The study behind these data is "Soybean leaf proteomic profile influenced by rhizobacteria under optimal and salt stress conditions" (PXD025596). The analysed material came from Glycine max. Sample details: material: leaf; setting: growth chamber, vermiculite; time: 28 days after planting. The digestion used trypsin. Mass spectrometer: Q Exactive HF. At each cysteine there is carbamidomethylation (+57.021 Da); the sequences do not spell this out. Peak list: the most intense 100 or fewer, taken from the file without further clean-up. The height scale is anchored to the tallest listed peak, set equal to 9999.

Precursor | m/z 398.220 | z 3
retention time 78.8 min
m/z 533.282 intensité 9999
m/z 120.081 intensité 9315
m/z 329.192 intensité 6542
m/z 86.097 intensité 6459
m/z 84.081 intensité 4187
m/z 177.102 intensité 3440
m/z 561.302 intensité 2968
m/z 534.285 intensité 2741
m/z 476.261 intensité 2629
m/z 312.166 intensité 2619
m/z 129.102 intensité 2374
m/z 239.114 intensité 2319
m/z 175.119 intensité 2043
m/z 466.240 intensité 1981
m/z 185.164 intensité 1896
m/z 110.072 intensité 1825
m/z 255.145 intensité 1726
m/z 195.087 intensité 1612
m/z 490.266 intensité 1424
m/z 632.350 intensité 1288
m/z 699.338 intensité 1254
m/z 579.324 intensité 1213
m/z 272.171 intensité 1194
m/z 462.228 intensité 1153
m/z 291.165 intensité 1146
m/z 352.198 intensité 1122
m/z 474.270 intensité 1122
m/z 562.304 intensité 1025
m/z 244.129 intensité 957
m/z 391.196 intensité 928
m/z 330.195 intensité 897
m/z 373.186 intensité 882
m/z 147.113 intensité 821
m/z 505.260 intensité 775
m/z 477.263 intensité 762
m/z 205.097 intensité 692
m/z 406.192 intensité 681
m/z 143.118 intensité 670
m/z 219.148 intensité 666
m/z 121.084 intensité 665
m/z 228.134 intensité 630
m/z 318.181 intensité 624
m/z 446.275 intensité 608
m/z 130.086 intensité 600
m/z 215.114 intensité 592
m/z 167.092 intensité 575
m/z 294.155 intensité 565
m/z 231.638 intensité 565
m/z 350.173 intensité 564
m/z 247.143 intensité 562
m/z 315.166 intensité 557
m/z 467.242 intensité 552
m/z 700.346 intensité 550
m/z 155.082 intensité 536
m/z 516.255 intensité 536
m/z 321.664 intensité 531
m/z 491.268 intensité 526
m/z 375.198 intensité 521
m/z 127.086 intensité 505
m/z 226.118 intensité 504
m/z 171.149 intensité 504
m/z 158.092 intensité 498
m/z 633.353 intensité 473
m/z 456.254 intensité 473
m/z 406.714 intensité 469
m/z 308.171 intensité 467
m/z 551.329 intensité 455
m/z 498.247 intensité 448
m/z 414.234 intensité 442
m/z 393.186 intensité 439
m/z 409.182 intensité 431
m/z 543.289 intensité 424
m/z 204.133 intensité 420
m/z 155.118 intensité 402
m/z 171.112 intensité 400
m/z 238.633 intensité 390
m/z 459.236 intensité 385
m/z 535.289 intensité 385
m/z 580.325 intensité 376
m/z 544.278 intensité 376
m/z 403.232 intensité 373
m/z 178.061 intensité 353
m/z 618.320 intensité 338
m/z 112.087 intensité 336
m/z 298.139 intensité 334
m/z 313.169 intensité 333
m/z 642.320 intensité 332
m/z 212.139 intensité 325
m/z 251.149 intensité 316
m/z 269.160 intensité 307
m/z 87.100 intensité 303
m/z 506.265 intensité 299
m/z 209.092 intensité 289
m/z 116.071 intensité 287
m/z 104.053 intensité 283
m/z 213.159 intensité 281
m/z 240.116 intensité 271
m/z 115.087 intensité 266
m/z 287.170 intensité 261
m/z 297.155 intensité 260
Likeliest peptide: DKFVAVGFGPR, confident
Monoisotopic mass: 1191.6400 Da; Share of listed intensity explained: 62%; Cleavages seen: 9 of 10; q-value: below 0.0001; Precursor neutral mass: 1191.638 Da; Residues the ladder does not order: D1-K2
Fragment ions:
175.119 y(1)
272.171 y(2)
329.192 y(3)
476.261 y(4)
238.633 y(4)^2
533.282 y(5)
632.350 y(6)
352.198 y(7)^2
244.129 b(2)
391.196 b(3)
490.266 b(4)
561.302 b(5)
158.092 y(1)-NH3
255.145 y(2)-NH3
312.166 y(3)-NH3
459.236 y(4)-NH3
516.255 y(5)-NH3
226.118 b(2)-H2O
373.186 b(3)-H2O
543.289 b(5)-H2O
544.278 b(5)-NH3
127.086 internal-GP-CO
143.118 internal-VA-CO
155.082 internal-GP
171.112 internal-VA
177.102 internal-GF-CO
205.097 internal-GF
219.148 internal-FV-CO
228.134 internal-AVG
247.143 internal-FV
318.181 internal-FVA
446.275 internal-KFVA
84.081 Imm-K-NH3
112.087 Imm-R-NH3
120.081 Imm-F
121.084 Imm-F 13C
313.169 y(3)-NH3 13C
330.195 y(3) 13C
477.263 y(4) 13C
491.268 b(4) 13C
534.285 y(5) 13C
535.289 y(5) 13C2
562.304 b(5) 13C
633.353 y(6) 13C